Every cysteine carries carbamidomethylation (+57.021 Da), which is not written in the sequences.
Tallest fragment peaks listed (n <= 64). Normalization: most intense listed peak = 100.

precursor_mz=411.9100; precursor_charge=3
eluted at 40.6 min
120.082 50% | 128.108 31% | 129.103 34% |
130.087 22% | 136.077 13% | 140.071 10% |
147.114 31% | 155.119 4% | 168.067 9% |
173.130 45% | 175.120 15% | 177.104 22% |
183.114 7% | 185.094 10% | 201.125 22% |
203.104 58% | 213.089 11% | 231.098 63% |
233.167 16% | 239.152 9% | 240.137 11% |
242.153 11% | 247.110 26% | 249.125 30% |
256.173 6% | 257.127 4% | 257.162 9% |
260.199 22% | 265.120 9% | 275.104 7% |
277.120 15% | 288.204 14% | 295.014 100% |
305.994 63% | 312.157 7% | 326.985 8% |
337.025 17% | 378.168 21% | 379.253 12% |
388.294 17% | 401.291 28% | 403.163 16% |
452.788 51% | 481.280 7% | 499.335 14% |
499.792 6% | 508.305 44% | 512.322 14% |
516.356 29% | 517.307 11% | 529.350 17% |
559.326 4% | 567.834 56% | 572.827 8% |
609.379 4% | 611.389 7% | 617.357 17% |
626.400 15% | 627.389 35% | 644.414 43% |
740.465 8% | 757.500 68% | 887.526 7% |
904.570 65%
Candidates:
  VTEFLQQKLK (prob. 90%)
Precursor error: -3.8 ppm
Explained intensity: 61%
Peaks accounted for: 120.082 -> Imm-F; 129.103 -> y1-18; 130.087 -> y1-17; 147.114 -> y1; 173.130 -> a2; 183.114 -> b2-18; 201.125 -> b2; 203.104 -> int(TE-28); 213.089 -> int(TE-18); 231.098 -> int(TE); 242.153 -> int(LQ); 249.125 -> int(EF-28); 257.127 -> int(QQ); 257.162 -> int(QK); 260.199 -> y2; 277.120 -> int(EF); 312.157 -> b3-18; 378.168 -> int(TEF); 379.253 -> y6(2+); 388.294 -> y3; 452.788 -> y7(2+); 508.305 -> y8-18(2+); 516.356 -> y4; 517.307 -> y8(2+); 559.326 -> y9-17(2+); 567.834 -> y9(2+); 627.389 -> y5-17; 644.414 -> y5; 757.500 -> y6; 904.570 -> y7

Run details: Sample origin: Homo sapiens. Peptides were produced with trypsin as the protease. The technique used to fragment the peptides was HCD.